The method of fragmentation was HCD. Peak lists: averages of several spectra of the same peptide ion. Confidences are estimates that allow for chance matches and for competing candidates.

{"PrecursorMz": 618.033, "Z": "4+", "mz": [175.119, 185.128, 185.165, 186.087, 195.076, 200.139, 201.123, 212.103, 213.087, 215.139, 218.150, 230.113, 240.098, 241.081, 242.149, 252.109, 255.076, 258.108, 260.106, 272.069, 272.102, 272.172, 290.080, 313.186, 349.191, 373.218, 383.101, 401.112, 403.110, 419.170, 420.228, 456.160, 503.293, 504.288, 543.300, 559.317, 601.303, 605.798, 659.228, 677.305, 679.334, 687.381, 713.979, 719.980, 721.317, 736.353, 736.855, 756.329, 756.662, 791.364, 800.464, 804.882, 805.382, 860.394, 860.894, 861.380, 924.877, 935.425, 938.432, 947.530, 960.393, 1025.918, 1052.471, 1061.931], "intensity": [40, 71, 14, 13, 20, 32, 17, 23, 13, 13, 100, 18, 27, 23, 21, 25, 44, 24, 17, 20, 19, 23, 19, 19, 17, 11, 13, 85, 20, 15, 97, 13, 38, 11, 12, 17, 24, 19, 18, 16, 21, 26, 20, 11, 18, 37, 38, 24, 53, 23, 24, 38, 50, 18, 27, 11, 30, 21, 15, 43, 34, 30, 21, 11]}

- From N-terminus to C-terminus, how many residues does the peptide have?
  Number of residues: 21.

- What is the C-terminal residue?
  Residue: lysine (K).

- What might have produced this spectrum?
  1. ALQEC(+57.02)MQHNFSVFREGDAMAK (0.99)

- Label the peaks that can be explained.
  185.128: b2
200.139: y2-H2O
201.123: y2-NH3
218.150: y2
313.186: b3
349.191: y3
420.228: y4
605.798: y11++
679.334: y12++
721.317: y7
736.353: y13++
736.855: y13++ isotope
804.882: y14++
805.382: y14++ isotope
860.394: y8-NH3

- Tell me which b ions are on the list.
  b2 and b3.

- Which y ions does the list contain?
  y2, y3, y4, y7, y11, y12, y13 and y14.

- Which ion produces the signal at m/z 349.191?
  m/z 349.191 is due to y3, that is, the last 3 residues (MAK), charge 1+.

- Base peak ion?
  m/z 218.150 is assigned as y2, that is, the last 2 residues (AK), charge 1+.